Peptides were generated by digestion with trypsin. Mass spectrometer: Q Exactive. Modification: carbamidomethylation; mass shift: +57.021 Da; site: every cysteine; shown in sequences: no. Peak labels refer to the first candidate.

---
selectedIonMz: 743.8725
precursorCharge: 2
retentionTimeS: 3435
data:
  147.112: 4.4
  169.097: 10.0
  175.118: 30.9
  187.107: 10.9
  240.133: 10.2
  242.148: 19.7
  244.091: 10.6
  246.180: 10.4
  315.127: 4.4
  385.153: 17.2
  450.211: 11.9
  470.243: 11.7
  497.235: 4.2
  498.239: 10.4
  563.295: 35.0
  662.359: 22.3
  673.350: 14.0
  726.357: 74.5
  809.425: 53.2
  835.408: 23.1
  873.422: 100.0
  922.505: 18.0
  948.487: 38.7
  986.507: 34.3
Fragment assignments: y1 at 175.118, y3 at 450.211, y4 at 563.295, y5 at 726.357, y6 at 873.422, y7 at 986.507, b2 at 187.107, y5-CH4SO at 662.359, y6-CH4SO at 809.425, y7-CH4SO at 922.505, b2-H2O at 169.097, b3-H2O at 240.133, internal QL at 242.148, internal DQ at 244.091, internal ADQ at 315.127
Sequences that fit:
1. VSADQLFYLM[Oxidation]QR: 0.99
Share of listed intensity explained: 77%; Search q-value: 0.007; Observed mass: 1485.730 Da; Residues whose order the peaks leave open: V1-S2, A3-Q5, M10-Q11